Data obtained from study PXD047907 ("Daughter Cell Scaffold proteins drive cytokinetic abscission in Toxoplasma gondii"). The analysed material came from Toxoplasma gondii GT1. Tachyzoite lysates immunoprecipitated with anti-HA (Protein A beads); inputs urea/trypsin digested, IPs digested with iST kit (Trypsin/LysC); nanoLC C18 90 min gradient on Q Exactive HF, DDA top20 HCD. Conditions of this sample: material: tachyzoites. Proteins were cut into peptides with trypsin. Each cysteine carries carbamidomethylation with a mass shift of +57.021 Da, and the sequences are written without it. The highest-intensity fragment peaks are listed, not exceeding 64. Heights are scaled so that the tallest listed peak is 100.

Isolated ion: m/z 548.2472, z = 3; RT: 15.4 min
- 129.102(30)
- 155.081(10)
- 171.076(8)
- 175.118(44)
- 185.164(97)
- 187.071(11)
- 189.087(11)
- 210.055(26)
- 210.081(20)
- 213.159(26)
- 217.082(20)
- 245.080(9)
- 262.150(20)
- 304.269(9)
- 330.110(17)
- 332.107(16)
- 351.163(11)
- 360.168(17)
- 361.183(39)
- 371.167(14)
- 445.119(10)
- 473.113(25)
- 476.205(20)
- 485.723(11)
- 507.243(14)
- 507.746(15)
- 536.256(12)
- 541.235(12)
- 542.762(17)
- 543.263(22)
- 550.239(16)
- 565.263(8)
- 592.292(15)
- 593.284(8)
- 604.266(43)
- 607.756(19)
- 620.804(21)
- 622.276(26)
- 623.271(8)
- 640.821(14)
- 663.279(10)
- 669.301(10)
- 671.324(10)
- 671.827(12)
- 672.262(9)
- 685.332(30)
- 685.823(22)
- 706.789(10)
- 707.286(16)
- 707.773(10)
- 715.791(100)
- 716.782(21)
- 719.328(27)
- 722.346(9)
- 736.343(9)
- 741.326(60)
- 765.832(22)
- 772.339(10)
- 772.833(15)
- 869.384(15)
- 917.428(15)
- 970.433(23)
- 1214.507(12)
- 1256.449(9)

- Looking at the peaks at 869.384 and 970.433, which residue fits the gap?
  Observed difference: 101.049. Matching residue: threonine (T). Residue mass: 101.048.

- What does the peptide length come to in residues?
  The peptide has 14 residues.

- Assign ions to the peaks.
  175.118: y1 +R; 361.183: y3 +AD; 476.205: y4 +D; 604.266: y5 +Q; 741.326: y6 +H; 371.167: y6^2; 869.384: y7 +Q; 970.433: y8 +T; 485.723: y8^2; 550.239: y9^2 +E; 1214.507: y10 +D; 607.756: y10^2; 715.791: y12^2 +SE; 772.339: y13^2 +L; 213.159: b2 +VL; 541.235: y9-18^2; 706.789: y12-18^2; 185.164: a2; 187.071: internal-DA; 189.087: internal-SE-28; 217.082: internal-SE; 332.107: internal-SED; 707.286: y12-18^2 iso1

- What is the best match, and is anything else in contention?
  VLSEDETQHQDADR - very strong

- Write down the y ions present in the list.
  y1, y3, y4, y5, y6, y7, y8, y9, y10, y12 and y13.

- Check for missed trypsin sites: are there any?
  No missed cleavages.